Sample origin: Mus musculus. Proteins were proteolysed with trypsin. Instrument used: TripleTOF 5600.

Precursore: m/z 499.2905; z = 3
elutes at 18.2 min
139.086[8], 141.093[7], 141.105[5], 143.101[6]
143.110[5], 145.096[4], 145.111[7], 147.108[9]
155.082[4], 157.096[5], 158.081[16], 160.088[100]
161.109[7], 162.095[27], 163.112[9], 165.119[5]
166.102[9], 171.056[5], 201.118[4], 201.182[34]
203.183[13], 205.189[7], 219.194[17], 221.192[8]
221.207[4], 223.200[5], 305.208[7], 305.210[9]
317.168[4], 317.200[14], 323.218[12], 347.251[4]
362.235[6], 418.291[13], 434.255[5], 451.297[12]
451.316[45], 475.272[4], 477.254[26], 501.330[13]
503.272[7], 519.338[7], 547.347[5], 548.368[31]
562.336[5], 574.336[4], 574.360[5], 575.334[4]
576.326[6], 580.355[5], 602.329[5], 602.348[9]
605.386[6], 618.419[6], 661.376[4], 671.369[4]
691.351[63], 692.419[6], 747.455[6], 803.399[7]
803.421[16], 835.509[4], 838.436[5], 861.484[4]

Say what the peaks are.
451.32: y(1) | 548.37: y(2) | 605.39: y(3) | 692.42: y(4) | 362.24: b(1) | 477.25: b(2) | 576.33: b(3) | 691.35: b(4) | 305.21: tag ion

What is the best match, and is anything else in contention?
[iTRAQ8plex]-GDVDISGPK[iTRAQ8plex] (very likely)

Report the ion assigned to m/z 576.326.
m/z 576.326, ion b(3), the first 3 residues (GDV), charge 1+.

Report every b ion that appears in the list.
b1, b2, b3 and b4.

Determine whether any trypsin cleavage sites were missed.
None were missed.

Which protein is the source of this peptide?
AHNAK nucleoprotein (Ahnak, E9Q616), residues 3037 to 3045.